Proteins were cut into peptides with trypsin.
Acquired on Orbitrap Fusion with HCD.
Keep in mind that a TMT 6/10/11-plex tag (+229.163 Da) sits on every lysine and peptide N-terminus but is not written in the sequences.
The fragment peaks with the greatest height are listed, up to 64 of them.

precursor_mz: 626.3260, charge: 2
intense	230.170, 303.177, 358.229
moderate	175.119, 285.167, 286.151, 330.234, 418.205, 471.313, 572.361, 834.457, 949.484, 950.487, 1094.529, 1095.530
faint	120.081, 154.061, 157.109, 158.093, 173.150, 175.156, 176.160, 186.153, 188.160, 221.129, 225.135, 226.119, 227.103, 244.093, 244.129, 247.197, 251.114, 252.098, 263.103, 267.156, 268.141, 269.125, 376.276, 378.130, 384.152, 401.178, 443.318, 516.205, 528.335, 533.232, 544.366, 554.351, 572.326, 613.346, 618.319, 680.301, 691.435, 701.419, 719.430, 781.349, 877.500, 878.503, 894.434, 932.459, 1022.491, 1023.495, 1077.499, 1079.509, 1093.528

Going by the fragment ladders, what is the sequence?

Precursor: m/z 626.3260; charge: 2+; neutral mass: 1250.637 Da.

The y ladder begins at 19.018 (water plus a proton) and is read from the C-terminus:
y1 175.119: +156.101 = R
y2 303.177: +128.058 = Q
y3 418.205: +115.028 = D
y4 533.232: +115.027 = D
y5 680.301: +147.069 = F
y6 781.349: +101.048 = T
y7 894.434: +113.085 = L/I
From the last y ion up to MH+: 357.21 = Q with the terminal +229.16

Starting from a proton (1.007), the b series reads from the N-terminus:
b1 358.229: +357.222 = Q with the terminal +229.16
b2 471.313: +113.084 = L/I
b3 572.361: +101.048 = T
b4 719.430: +147.069 = F
b5 834.457: +115.027 = D
b6 949.484: +115.027 = D
Mass difference, last b ion to MH+ minus H2O: 284.15 = tentatively Q + R, order unknown

QITFDDQR is the matched peptide, and its calculated mass is 1250.646 Da. The steps do not tell L from I, so the letters chosen there are not shown by the ladders.

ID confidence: 0.90
Fragment matches:
* 175.12 = y1
* 303.18 = y2
* 418.21 = y3
* 533.23 = y4
* 680.30 = y5
* 781.35 = y6
* 894.43 = y7
* 358.23 = b1
* 471.31 = b2
* 572.36 = b3
* 719.43 = b4
* 834.46 = b5
* 949.48 = b6
* 157.11 = y1-18
* 158.09 = y1-17
* 285.17 = y2-18
* 286.15 = y2-17
* 401.18 = y3-17
* 516.21 = y4-17
* 554.35 = b3-18
* 701.42 = b4-18
* 932.46 = b6-17
* 330.23 = a1
* 443.32 = a2
* 544.37 = a3
* 691.44 = a4
* 244.09 = int. DQ
* 263.10 = int. FD
* 378.13 = int. FDD
* 120.08 = immonium F
* 230.17 = tag ion
* 950.49 = b6 isotope